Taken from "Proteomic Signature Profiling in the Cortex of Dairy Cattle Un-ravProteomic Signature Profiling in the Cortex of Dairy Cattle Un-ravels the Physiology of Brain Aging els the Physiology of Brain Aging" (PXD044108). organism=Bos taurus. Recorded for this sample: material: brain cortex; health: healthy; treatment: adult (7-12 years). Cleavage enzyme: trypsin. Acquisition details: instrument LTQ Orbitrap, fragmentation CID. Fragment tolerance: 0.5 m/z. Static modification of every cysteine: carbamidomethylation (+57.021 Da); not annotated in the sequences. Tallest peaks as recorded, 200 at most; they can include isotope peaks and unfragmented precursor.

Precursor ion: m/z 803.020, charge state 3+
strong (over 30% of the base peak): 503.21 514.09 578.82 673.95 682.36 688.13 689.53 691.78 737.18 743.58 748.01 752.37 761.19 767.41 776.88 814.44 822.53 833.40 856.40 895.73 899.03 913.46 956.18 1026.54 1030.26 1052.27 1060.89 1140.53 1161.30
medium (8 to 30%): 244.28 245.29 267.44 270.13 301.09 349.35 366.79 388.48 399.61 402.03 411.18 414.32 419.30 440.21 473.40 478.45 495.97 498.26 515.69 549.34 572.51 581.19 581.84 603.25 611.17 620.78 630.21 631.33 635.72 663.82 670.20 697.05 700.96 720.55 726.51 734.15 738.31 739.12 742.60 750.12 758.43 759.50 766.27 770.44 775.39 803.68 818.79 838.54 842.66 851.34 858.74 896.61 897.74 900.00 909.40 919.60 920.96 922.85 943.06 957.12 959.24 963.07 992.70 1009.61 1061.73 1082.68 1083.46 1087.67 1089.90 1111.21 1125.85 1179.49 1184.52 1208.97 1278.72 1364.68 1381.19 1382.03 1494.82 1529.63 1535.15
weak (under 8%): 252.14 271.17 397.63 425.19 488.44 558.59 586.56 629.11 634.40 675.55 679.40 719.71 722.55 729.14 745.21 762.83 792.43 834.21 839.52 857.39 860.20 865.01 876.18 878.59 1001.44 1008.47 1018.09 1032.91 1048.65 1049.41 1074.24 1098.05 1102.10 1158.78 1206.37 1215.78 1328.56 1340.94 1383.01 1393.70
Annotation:
y3	349.35
y5	611.17
y8	856.40
y9	913.46
y10	1026.54
y11++	549.34
y20++	1060.89
b5	503.21
b10	1048.65
b11	1179.49
b13++	691.78
b14	1494.82
b14++	748.01
b17++	833.40
b18++	899.03
b20++	1030.26
b21++	1087.67
y10-H2O	1008.47
b3-NH3	270.13
b13-H2O++	682.36
b15-H2O++	767.41
y8 iso1	857.39
Hits: {"TGQTDPFLGMMMALGGGMDFDSK": "almost certain, 99%"}
Mods: none; Share of listed intensity explained: 31%; Cleavages seen: 12 of 22; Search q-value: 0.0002; Organism: Bos taurus